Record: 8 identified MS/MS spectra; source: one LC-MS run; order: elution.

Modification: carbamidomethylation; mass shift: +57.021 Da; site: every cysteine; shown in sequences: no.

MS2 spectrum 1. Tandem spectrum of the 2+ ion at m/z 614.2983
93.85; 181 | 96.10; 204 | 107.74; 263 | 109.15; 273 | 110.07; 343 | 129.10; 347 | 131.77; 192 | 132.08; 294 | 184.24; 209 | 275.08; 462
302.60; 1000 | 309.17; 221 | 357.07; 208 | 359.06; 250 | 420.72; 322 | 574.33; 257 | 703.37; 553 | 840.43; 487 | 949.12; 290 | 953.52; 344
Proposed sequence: NCLHEAAISGR
Assignment confidence: highly likely, 90%
Molecular formula: C49H82N18O17S
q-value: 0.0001
Labelled peaks:
574.33,y6
703.37,y7
840.43,y8
420.72,y8^2
953.52,y9
275.08,b2
110.07,H immonium

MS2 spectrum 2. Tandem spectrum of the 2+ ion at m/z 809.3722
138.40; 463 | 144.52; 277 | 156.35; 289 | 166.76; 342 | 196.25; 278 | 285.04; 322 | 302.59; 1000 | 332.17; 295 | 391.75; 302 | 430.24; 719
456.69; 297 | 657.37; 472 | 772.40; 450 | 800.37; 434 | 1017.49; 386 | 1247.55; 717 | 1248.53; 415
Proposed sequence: QEIDDSSADLNPTGR
Assignment confidence: highly likely, 90%
Molecular formula: C64H104N20O29
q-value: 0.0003
Labelled peaks:
430.24,y4
657.37,y6
772.40,y7
1017.49,y10
1247.55,y12
800.37,precursor-18^2

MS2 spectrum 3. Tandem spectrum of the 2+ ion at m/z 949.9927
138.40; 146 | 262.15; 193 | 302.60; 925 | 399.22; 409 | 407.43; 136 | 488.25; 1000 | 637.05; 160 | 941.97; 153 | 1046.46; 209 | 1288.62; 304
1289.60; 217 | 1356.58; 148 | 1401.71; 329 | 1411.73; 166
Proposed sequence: LVDAVLNKNESLDPESR
Assignment confidence: highly likely, 90%
Molecular formula: C80H135N23O30
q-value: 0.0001
Labelled peaks:
262.15,y2
488.25,y4
1046.46,y9
1288.62,y11
1401.71,y12
399.22,b4
1411.73,b13

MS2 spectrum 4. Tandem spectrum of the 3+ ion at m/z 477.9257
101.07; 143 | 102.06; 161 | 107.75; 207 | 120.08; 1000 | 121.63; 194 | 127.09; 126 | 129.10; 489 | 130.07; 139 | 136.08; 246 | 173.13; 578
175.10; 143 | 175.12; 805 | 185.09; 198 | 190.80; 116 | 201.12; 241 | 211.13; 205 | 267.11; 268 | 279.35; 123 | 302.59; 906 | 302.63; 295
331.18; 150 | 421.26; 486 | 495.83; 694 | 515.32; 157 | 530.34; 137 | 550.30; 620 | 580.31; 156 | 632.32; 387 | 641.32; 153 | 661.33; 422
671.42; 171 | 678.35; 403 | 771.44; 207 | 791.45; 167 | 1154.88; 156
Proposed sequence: DPNKVSLQEFVR
Assignment confidence: highly likely, 90%
Molecular formula: C63H102N18O20
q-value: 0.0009
Labelled peaks:
175.12,y1
421.26,y3
211.13,y3^2
550.30,y4
678.35,y5
791.45,y6
661.33,y5-17
185.09,a2
173.13,internal SL-28
201.12,internal SL
101.07,Q immonium
102.06,E immonium
120.08,F immonium

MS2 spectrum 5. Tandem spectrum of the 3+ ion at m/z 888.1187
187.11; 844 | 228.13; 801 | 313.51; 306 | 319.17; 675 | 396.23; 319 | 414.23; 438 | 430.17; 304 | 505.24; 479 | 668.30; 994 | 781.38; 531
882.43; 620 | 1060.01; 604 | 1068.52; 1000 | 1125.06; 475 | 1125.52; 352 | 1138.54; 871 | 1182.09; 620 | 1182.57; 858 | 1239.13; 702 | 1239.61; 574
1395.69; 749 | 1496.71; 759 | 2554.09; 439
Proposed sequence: SVLNLGGSTVTHTSGLGAQTLYADSGR
Assignment confidence: highly likely, 90%
Molecular formula: C112H184N34O41
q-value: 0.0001
Labelled peaks:
319.17,y3
505.24,y5
668.30,y6
781.38,y7
882.43,y8
1138.54,y11
1395.69,y14
1068.52,y22^2
1125.06,y23^2
1182.09,y24^2
187.11,b2
414.23,b4
1060.01,y22-17^2
396.23,b4-18
228.13,internal LN

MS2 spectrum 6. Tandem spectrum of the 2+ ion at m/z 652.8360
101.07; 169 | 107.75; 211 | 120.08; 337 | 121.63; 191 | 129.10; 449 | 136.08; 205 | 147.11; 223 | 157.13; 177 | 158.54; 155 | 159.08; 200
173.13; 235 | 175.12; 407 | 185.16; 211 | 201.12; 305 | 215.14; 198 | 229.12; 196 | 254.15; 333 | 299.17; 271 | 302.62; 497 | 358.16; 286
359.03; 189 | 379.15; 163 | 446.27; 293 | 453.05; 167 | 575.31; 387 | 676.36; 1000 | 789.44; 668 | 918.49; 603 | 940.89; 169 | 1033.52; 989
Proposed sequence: ASLDELTESIAR
Assignment confidence: almost certain, 99%
Molecular formula: C54H93N15O22
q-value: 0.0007
Labelled peaks:
175.12,y1
446.27,y4
575.31,y5
676.36,y6
789.44,y7
918.49,y8
1033.52,y9
159.08,b2
254.15,b3-18
173.13,internal SL-28
201.12,internal SL
215.14,internal LT
229.12,internal LD
358.16,internal LDE

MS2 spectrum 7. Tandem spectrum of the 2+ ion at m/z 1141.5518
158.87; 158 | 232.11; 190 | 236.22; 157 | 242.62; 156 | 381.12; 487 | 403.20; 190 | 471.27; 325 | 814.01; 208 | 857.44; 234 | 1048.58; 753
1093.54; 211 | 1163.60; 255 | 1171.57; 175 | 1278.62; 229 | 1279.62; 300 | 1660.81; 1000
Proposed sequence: YGCLQPWVDDPTAYGLASLR
Assignment confidence: highly likely, 90%
Molecular formula: C103H152N26O31S
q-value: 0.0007
Labelled peaks:
1048.58,y10
1163.60,y11
1278.62,y12
1660.81,y15
381.12,b3
1279.62,y12 isotope

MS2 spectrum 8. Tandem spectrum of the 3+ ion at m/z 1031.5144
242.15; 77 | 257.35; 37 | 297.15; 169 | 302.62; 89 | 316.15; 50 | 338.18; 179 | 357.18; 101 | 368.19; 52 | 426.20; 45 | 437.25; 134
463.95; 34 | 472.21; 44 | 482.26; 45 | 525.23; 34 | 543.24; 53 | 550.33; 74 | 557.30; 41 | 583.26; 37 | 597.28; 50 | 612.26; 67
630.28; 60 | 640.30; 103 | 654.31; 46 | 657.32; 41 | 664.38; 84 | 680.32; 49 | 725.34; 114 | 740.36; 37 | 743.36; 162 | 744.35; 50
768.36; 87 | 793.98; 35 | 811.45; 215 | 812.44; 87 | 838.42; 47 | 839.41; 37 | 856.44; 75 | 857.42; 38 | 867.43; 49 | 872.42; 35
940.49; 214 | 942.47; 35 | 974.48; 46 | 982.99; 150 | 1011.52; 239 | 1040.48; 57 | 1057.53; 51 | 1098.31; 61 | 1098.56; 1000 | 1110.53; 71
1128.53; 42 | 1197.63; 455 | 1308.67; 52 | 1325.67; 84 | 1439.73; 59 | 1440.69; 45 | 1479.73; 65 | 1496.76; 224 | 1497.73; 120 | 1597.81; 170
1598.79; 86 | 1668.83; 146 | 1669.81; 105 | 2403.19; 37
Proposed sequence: ADIQDSLLGGSAPAQATGNQVSAEFNLVYR
Assignment confidence: almost certain, 99%
Molecular formula: C133H210N38O47
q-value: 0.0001
Labelled peaks:
338.18,y2
437.25,y3
550.33,y4
664.38,y5
811.45,y6
940.49,y7
1011.52,y8
1098.56,y9
1197.63,y10
1325.67,y11
1439.73,y12
1496.76,y13
1597.81,y14
1668.83,y15
982.99,y18^2
543.24,b5
630.28,b6
743.36,b7
856.44,b8
1057.53,b11
1128.53,b12
1308.67,y11-17
1479.73,y13-17
740.36,y13-17^2
974.48,y18-17^2
525.23,b5-18
612.26,b6-18
725.34,b7-18
838.42,b8-18
839.41,b8-17
1040.48,b11-17
1110.53,b12-18
242.15,internal IQ
297.15,internal PAQ
316.15,internal DSL
357.18,internal DIQ
368.19,internal APAQ

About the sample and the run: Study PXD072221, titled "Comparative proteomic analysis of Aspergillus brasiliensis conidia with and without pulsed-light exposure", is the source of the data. The biological material was derived from Aspergillus brasiliensis CBS 101740. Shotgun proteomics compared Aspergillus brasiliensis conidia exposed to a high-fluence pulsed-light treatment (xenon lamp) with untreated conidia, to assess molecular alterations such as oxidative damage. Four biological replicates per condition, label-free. The sample: strain: CBS 101740; material: conidia; treatment: untreated control; dose: 0 J/cm2. Protein digestion was performed with trypsin. Source instrument: Q Exactive HF.